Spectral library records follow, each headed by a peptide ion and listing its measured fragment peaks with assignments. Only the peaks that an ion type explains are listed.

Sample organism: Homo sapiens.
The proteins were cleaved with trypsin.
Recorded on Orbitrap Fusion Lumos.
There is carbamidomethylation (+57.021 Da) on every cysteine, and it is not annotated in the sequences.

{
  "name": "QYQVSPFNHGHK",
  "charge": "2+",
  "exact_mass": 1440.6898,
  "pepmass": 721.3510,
  "peak_list": [[403.162,100.0,"b3-NH3"],[836.415,93.3,"y7"],[923.446,82.5,"y8"],[712.845,49.8,"parent-NH3++"],[264.134,49.1,"a2"],[1022.516,44.1,"y9"],[420.186,43.0,"b3"],[292.129,34.5,"b2"],[274.118,33.4,"b2-H2O"],[712.347,31.2,"parent-H2O++"],[478.251,26.3,"y4"],[402.177,24.7,"b3-H2O"],[275.102,24.2,"b2-NH3"],[1133.541,22.6,"y10-NH3"],[906.424,19.6,"y8-NH3"],[1150.568,18.7,"y10"],[819.395,16.3,"y7-NH3"],[690.308,15.9,"internal PFNHGH"],[592.294,15.8,"y5"],[136.075,14.8,"Y immonium"],[284.172,13.5,"y2"],[501.247,13.3,"b4-H2O"],[341.191,13.2,"y3"],[129.101,12.0,"y1-H2O"],[266.160,11.7,"y2-H2O"],[739.365,11.4,"y6"],[589.262,11.3,"b5-NH3"],[905.443,10.7,"y8-H2O"],[195.086,10.4,"internal HG"],[502.234,9.3,"b4-NH3"],[228.133,9.0,"internal QV"],[703.336,8.9,"b6"],[1132.569,8.2,"y10-H2O"],[200.139,7.9,"internal QV-CO"],[648.806,7.9,"y11-NH3++"],[147.112,7.5,"y1"],[460.243,7.0,"y4-H2O"]]
}
Probability: 99%